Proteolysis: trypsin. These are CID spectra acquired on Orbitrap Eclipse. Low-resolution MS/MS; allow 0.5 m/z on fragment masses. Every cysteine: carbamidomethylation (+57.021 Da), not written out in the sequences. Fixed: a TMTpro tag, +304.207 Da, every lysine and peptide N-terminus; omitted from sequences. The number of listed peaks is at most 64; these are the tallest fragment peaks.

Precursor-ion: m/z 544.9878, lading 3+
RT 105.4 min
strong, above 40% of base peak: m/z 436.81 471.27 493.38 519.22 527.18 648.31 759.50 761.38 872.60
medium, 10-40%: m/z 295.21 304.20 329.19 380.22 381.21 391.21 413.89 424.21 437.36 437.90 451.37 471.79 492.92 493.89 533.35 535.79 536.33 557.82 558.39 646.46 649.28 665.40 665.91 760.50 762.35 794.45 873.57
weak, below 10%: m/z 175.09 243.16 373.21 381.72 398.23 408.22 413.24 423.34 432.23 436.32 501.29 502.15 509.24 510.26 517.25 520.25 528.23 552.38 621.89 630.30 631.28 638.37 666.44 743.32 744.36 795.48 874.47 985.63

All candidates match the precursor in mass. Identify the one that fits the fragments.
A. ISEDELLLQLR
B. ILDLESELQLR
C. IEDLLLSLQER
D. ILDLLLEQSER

ILDLLLEQSER, candidate D. The matched b and y ions number 1 for A, 7 for B, 4 for C and 14 for D.

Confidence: 0.99
Peak annotations: {"175.09": "y1", "304.20": "y2", "373.21": "y3-H2O", "381.21": "y6²⁺", "391.21": "y3", "436.81": "b5²⁺", "493.38": "b6²⁺", "501.29": "y4-H2O", "519.22": "y4", "520.25": "y4 iso1", "557.82": "b7²⁺", "621.89": "b8²⁺", "630.30": "y5-H2O", "646.46": "b3", "648.31": "y5", "649.28": "y5 iso1", "665.40": "b9²⁺", "759.50": "b4", "760.50": "b4 iso1", "761.38": "y6", "762.35": "y6 iso1", "872.60": "b5", "873.57": "b5 iso1", "985.63": "b6"}